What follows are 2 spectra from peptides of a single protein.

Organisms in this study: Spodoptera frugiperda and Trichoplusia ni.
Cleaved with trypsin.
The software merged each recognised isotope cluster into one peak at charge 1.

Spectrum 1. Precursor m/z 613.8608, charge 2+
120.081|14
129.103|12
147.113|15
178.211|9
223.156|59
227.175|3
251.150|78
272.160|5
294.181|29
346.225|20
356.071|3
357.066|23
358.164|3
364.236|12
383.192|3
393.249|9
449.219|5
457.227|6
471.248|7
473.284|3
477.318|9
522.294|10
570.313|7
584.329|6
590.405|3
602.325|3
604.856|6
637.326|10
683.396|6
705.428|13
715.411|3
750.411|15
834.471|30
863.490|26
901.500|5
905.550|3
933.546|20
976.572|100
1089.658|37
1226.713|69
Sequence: HLLLLDEVFK (confident, 99%)
Identified fragments:
m/z 147.11: y1
m/z 294.18: y2
m/z 393.25: y3
m/z 522.29: y4
m/z 637.33: y5
m/z 750.41: y6
m/z 863.49: y7
m/z 976.57: y8
m/z 1089.66: y9
m/z 251.15: b2
m/z 364.24: b3
m/z 477.32: b4
m/z 590.41: b5
m/z 705.43: b6
m/z 834.47: b7
m/z 933.55: b8
m/z 129.10: y1-H2O
m/z 346.23: b3-H2O
m/z 223.16: a2
m/z 905.55: a8
m/z 604.86: precursor-H2O++
m/z 1226.71: precursor
m/z 227.18: internal LL
m/z 358.16: internal LDE
m/z 457.23: internal LDEV
m/z 471.25: internal LLDE
m/z 120.08: immonium F

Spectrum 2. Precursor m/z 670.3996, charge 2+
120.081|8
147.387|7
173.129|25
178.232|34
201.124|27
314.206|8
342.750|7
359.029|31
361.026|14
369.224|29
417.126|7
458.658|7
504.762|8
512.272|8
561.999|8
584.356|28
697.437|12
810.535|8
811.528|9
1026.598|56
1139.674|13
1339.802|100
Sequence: SIISELLSKPPR (confident, 99%)
Identified fragments:
m/z 369.22: y3
m/z 584.36: y5
m/z 697.44: y6
m/z 810.54: y7
m/z 1026.60: y9
m/z 1139.67: y10
m/z 201.12: b2
m/z 314.21: b3
m/z 512.27: b5-H2O
m/z 173.13: a2
m/z 1339.80: precursor

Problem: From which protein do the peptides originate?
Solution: Uncharacterized protein LOC113505497 isoform X1 (LOC113505497, A0A7E5WUS8, Trichoplusia ni).